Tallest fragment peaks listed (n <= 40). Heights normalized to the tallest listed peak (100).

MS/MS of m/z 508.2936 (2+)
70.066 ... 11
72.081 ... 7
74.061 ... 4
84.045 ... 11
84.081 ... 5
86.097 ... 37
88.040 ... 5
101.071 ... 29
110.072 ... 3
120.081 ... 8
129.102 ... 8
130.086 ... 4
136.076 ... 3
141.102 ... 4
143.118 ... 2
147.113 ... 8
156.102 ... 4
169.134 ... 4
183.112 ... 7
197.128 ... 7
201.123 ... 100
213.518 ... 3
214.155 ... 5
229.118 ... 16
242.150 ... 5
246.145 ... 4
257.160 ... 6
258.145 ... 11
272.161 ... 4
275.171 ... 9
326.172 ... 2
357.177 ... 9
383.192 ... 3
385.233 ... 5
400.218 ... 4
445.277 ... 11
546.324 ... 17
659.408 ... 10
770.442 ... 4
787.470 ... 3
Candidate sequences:
1. DIQITGIQK - 0.99
Modifications: none | Theoretical neutral mass: 1014.5710 Da | Neutral mass: 1014.573 Da
Identified fragments: y1 at 147.113, y2 at 275.171, y4 at 445.277, y5 at 546.324, y6 at 659.408, y7 at 787.470, b2 at 229.118, b3 at 357.177, y1-H2O at 129.102, y1-NH3 at 130.086, y2-H2O at 257.160, y2-NH3 at 258.145, y7-NH3 at 770.442, y7-H2O²⁺ at 385.233, a1 at 88.040, a2 at 201.123, int(IQ-CO) at 214.155, int(IQ) at 242.150, int(ITG) at 272.161, int(QITG) at 400.218, immonium T at 74.061, immonium Q-NH3 at 84.045, immonium K-NH3 at 84.081, immonium L/I at 86.097, immonium Q at 101.071

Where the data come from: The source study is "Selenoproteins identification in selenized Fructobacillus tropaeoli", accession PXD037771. The origin of the sample is Fructobacillus tropaeoli. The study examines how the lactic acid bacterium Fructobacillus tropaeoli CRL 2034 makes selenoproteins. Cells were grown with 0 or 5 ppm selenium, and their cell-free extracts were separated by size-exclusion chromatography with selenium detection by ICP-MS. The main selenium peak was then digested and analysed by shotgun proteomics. Proteins were subjected to digestion with trypsin. Mass spectrometer: Q Exactive HF. Fragmentation method: HCD.